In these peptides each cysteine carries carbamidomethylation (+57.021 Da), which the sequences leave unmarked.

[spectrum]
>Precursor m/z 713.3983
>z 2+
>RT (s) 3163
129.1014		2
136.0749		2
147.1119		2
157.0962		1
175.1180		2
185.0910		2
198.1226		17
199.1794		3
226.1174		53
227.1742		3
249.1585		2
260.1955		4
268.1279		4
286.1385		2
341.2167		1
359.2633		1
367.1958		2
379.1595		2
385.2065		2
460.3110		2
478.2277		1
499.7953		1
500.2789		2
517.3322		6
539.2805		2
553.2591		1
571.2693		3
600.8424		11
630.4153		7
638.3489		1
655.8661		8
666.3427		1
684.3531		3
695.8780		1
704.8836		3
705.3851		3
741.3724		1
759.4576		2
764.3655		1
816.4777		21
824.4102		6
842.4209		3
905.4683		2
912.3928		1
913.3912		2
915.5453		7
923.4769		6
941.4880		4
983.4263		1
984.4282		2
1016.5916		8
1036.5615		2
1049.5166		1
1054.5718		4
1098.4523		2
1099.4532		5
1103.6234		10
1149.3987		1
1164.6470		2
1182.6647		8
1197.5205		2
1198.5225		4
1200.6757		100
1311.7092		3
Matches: {"QPPSISAEVEKIK": "75%", "PQPSISAEVEKIK": "20%"}
What each peak is for the first candidate: y1 at 147.1119; y2 at 260.1955; y4 at 517.3322; y7 at 816.4777; y9 at 1016.5916; y10 at 1103.6234; y11 at 1200.6757; y11(2+) at 600.8424; b2 at 226.1174; y1-H2O at 129.1014; y9-H2O(2+) at 499.7953; y11-H2O at 1182.6647; a2 at 198.1226; parent-NH3(2+) at 704.8836; PS-CO internal at 157.0962; PS internal at 185.0910; PSIS internal at 385.2065; parent-NH3(2+) iso1 at 705.3851

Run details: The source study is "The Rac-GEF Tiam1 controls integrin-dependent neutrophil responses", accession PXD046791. Sample source (organism): Mus musculus. Conditions of this sample: material: neutrophils; treatment: fMLP; bait GST-Rac1-G15A; extract: GST-Rac1-G15A pull-down, high-pH reversed-phase fractions. The proteins underwent trypsin digestion. Setup: Orbitrap Fusion Lumos, HCD.